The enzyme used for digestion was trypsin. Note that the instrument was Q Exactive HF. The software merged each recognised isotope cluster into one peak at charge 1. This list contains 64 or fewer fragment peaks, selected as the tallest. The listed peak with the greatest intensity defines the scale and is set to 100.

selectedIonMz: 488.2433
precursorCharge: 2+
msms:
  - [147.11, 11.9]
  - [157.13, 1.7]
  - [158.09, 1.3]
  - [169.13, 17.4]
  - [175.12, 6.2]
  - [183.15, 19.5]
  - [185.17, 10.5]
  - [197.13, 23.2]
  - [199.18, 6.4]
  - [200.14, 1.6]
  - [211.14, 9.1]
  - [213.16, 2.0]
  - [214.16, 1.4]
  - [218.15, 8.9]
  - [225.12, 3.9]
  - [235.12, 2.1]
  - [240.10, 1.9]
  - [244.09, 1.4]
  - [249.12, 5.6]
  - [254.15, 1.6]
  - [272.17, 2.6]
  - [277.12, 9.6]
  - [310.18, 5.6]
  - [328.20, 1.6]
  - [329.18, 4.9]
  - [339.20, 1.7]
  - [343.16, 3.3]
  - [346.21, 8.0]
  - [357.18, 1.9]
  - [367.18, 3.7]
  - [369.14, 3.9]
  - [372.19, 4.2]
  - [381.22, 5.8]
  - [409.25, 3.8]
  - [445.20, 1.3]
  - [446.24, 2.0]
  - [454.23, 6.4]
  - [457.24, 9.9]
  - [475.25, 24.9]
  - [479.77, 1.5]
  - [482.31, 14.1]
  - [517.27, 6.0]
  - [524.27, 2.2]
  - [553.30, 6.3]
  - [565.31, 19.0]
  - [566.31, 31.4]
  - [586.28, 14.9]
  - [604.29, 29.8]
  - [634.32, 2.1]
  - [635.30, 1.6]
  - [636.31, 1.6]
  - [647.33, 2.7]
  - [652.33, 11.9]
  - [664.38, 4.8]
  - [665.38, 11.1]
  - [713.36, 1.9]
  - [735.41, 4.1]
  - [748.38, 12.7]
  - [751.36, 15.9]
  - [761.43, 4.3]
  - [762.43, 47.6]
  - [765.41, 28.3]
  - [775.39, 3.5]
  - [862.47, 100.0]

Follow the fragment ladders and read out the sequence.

For the precursor at m/z 488.2433 in charge state 2+, the neutral mass is 974.472 Da.

y series, read from the C-terminus, starting from water plus a proton (19.018):
y1 147.11: +128.09 = K
y2 218.15: +71.04 = A
y3 346.21: +128.06 = Q
y4 475.25: +129.04 = E
y5 604.29: +129.04 = E
y6 751.36: +147.07 = F
From the last y ion to the whole peptide (MH+): 224.12 = residues left unassigned

In the b series, reading runs from the N-terminus and begins at a proton (1.007):
b? 225.12: +224.11 = residues left unassigned
b? 372.19: +147.07 = F

These steps get as far as (224.11 Da)FEEQAK, leaving the gaps open.

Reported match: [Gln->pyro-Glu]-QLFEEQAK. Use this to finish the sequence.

224.11 = [Gln->pyro-Glu]-QL (calculated 224.116)
Its calculated mass is 974.471 Da, and the precursor gives 974.472.

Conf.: firm
Ion assignments: y1 (147.11) | a2 (197.13) | y2-H2O (200.14) | y2 (218.15) | b2 (225.12) | y3-H2O (328.20) | y3-NH3 (329.18) | y3 (346.21) | y6-H2O^2 (367.18) | b3 (372.19) | y4-H2O (457.24) | y4 (475.25) | y5-H2O (586.28) | y5 (604.29) | y6 (751.36)